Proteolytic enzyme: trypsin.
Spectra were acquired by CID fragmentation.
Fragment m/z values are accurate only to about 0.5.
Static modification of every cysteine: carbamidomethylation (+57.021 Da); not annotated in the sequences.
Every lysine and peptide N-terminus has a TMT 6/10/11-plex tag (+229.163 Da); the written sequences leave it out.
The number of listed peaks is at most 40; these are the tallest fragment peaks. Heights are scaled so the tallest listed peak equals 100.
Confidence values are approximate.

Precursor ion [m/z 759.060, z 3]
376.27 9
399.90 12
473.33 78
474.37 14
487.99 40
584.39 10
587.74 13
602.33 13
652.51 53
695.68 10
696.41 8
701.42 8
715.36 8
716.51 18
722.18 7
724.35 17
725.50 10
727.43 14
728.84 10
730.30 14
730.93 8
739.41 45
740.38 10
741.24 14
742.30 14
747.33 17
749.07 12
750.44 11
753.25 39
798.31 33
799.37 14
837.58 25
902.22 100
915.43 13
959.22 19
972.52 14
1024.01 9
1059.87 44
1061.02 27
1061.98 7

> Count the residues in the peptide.
The peptide is 16 residues long.

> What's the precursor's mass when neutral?
Subtract 1.00728 from the m/z and multiply the result by 3: 2274.158 Da.

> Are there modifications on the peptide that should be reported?
No.

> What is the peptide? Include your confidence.
ESPCRDSLESSPVEPK (confidence 0.99)

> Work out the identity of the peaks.
376.27	y1
473.33	y2
602.33	y3
701.42	y4
798.31	y5
399.90	y5²⁺
972.52	y7
915.43	y14²⁺
959.22	y15²⁺
487.99	b6²⁺
587.74	b8²⁺
652.51	b9²⁺
695.68	b10²⁺
739.41	b11²⁺
837.58	b13²⁺
902.22	b14²⁺
584.39	y3-H2O
730.30	b11-H2O²⁺
753.25	p-H2O³⁺
474.37	y2 13C
799.37	y5 13C